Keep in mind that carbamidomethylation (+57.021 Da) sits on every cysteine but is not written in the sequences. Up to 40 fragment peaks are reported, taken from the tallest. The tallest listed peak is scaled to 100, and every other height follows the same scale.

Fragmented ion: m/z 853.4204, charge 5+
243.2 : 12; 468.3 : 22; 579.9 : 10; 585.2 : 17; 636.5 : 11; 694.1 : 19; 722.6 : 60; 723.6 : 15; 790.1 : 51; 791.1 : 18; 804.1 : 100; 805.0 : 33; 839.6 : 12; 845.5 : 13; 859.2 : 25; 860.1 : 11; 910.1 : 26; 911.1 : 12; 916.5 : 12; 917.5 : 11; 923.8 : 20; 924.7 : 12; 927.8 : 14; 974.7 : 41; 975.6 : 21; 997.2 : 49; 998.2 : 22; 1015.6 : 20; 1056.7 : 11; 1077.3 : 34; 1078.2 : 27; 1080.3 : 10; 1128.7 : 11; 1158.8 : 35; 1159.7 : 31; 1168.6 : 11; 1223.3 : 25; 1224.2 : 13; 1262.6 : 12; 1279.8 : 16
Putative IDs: {"WRPPDHIGAAGLDGYVLEYCFEGTEDWIVANKDLIDK": "90%"}
PTMs: only the fixed ones; Intensity explained: 57%; Backbone bonds with an ion: 16 of 36; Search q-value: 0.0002
What each peak is:
243.2 : 12 <unassigned>; 468.3 : 22 <unassigned>; 579.9 : 10 <b11++>; 585.2 : 17 <unassigned>; 636.5 : 11 <b12++>; 694.1 : 19 <b13++>; 722.6 : 60 <b14++>; 723.6 : 15 <unassigned>; 790.1 : 51 <unassigned>; 791.1 : 18 <unassigned>; 804.1 : 100 <b15++>; 805.0 : 33 <unassigned>; 839.6 : 12 <unassigned>; 845.5 : 13 <y7>; 859.2 : 25 <y15++>; 860.1 : 11 <unassigned>; 910.1 : 26 <b17++>; 911.1 : 12 <unassigned>; 916.5 : 12 <y8>; 917.5 : 11 <unassigned>; 923.8 : 20 <y16++>; 924.7 : 12 <unassigned>; 927.8 : 14 <unassigned>; 974.7 : 41 <b18++>; 975.6 : 21 <unassigned>; 997.2 : 49 <y17++>; 998.2 : 22 <unassigned>; 1015.6 : 20 <y9>; 1056.7 : 11 <unassigned>; 1077.3 : 34 <y18++>; 1078.2 : 27 <unassigned>; 1080.3 : 10 <unassigned>; 1128.7 : 11 <y10>; 1158.8 : 35 <y19++>; 1159.7 : 31 <unassigned>; 1168.6 : 11 <unassigned>; 1223.3 : 25 <y20++>; 1224.2 : 13 <unassigned>; 1262.6 : 12 <unassigned>; 1279.8 : 16 <y21++>

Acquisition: organism=Homo sapiens. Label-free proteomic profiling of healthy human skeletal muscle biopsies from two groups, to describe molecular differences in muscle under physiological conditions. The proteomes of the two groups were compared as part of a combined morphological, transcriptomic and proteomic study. Sample conditions: material: skeletal muscle biopsy; clinical group: healthy (no neuromuscular disorder); extract: whole tissue protein lysate, tryptic digest. The digest was prepared with trypsin. Instrument: Orbitrap Fusion Lumos (fragmentation by HCD). Expect fragment mass errors of up to 0.5 m/z.